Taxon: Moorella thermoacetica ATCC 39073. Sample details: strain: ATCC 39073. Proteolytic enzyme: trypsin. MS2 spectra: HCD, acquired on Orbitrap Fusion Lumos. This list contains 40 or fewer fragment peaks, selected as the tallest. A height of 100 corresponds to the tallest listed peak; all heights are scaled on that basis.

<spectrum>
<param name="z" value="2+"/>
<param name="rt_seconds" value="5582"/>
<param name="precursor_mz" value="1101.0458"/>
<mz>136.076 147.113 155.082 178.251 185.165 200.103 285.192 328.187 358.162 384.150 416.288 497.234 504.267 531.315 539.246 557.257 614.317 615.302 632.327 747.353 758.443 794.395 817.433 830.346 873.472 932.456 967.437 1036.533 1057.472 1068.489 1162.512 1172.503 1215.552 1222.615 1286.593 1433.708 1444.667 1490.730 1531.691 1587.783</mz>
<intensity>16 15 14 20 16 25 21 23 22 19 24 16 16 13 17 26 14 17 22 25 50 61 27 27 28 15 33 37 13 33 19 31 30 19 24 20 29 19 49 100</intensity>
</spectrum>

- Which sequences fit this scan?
  IVDAGGTPGPNWYDGAVDGLVK
Reliability: 0.99
Lower-ranked matches: nothing close

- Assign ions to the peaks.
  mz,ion
136.076,immonium Y
147.113,y1
155.082,internal PG
185.165,a2
328.187,b3
416.288,y4
531.315,y5
614.317,b7
758.443,y8
794.395,y15 2+
873.472,y9
1036.533,y10
1222.615,y11
1433.708,y13
1490.730,y14
1587.783,y15

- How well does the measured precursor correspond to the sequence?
  That is an error of -1.4 ppm, since the calculated m/z is 1101.0473.

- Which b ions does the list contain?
  b3 and b7.

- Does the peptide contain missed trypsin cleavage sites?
  The peptide contains none.